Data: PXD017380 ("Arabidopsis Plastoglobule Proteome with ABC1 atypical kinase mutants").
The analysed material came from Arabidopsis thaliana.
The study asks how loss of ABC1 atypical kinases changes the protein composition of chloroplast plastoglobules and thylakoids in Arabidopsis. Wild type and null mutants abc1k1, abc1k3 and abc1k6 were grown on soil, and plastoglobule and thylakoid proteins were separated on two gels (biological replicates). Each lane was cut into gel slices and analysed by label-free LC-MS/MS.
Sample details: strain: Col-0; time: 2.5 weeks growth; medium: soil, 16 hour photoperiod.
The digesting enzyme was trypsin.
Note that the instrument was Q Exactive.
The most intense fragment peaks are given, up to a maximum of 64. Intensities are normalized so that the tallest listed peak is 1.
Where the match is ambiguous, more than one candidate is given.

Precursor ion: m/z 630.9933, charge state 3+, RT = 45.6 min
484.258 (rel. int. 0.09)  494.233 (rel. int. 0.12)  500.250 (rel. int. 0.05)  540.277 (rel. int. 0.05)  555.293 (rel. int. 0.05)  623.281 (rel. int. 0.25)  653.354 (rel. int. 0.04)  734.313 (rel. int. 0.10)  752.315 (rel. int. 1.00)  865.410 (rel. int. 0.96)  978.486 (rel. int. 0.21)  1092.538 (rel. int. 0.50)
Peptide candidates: {"ATAAVGSLQNLIEEW[Trp->Kynurenin]ER": 0.40}
Precursor neutral mass: 1889.958 Da
Labelled peaks: 494.233 (y3) | 623.281 (y4) | 752.315 (y5) | 865.410 (y6) | 978.486 (y7) | 1092.538 (y8) | 734.313 (y5-H2O) | 540.277 (b7-H2O) | 653.354 (b8-H2O)